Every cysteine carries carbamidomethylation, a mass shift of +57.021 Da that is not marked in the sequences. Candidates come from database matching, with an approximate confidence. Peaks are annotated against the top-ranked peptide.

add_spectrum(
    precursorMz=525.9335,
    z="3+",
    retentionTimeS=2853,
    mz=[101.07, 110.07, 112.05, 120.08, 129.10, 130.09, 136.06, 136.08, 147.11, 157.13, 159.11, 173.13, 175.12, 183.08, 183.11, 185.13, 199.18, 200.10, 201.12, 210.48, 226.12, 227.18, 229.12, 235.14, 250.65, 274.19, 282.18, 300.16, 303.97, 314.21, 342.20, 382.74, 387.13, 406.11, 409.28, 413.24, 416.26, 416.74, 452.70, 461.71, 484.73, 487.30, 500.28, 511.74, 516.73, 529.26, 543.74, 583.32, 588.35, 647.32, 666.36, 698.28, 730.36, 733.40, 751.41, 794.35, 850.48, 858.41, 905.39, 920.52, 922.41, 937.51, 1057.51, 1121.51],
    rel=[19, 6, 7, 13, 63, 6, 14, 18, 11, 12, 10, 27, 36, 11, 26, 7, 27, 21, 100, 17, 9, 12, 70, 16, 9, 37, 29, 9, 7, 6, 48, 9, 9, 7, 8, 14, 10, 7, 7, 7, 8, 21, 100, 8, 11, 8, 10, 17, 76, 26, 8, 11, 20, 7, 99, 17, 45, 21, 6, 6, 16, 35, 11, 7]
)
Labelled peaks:
- 101.07: Q immonium
- 175.12: y1
- 201.12: a2
- 229.12: b2
- 250.65: y4(2+)
- 274.19: y2
- 314.21: a3
- 342.20: b3
- 413.24: internal DLIA
- 452.70: y7-18(2+)
- 461.71: y7(2+)
- 500.28: y4
- 516.73: y8-18(2+)
- 583.32: y5-64
- 647.32: y5
- 730.36: y6-64
- 794.35: y6
- 858.41: y7-64
- 905.39: y7-17
- 922.41: y7
- 1057.51: y9-64
- 1121.51: y9
Matches: {"LDLIAQQM(ox)M(ox)PEVR": "99%"}
Backbone bonds with an ion: 9 of 12
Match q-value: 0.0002
Protein match: V-type proton ATPase subunit E 1 (Atp6v1e1, P50518)
Location: 200-212
Species: Mus musculus
Precursor neutral mass: 1574.779 Da

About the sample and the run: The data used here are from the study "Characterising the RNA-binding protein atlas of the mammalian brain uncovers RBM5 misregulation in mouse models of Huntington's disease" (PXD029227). The sample was taken from Mus musculus. Sample details: material: brain hemisphere dissociated cells; genotype: wild type (R6/2 littermate); treatment: UV cross-linked (254 nm); extract: oligo(dT) pull-down of RNA-bound peptides; method: Q Exactive HF, C18 nanoLC, DDA. Protease for the digest: trypsin. Spectra were acquired by HCD fragmentation.